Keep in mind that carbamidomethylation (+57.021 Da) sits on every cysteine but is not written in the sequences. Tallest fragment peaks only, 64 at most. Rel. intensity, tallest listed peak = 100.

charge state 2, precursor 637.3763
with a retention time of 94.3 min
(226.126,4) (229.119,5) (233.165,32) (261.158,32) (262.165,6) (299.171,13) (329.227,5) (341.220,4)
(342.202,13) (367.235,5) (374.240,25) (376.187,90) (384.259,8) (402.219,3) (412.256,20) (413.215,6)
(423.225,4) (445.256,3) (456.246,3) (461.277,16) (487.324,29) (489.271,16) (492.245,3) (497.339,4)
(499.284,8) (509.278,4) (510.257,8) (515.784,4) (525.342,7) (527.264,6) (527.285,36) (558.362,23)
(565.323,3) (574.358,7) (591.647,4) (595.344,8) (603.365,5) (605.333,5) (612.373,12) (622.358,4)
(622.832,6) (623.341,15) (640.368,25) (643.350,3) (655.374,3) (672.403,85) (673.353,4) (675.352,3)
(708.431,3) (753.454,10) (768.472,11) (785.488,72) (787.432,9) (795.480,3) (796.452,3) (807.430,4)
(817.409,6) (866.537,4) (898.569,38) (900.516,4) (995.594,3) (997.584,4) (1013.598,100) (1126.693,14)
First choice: FLDILNALINK (secure, 99%)
Modifications: none
Chemical formula: C60H100N14O16
Calculated mass: 1272.7442 Da
Share of listed intensity explained: 70%
Order not fixed by the main ion series: N10-K11
Identified fragments: 229.119 int. LD | 233.165 a2 | 261.158 b2 | 299.171 int. LNA | 341.220 int. ILN | 342.202 int. LDI | 374.240 y3 | 376.187 b3 | 412.256 int. ILNA | 456.246 int. DILN | 461.277 a4 | 487.324 y4 | 489.271 b4 | 558.362 y5 | 655.374 y6-NH3 | 672.403 y6 | 785.488 y7 | 787.432 b7 | 898.569 y8 | 900.516 b8 | 995.594 b9-H2O | 1013.598 b9 | 1126.693 y10

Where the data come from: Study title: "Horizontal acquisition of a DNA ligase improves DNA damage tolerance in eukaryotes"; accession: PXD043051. Sample species: Adineta vaga. Experimental condition: material: whole animal soluble protein extract. Digestion: trypsin. Acquired on timsTOF Pro.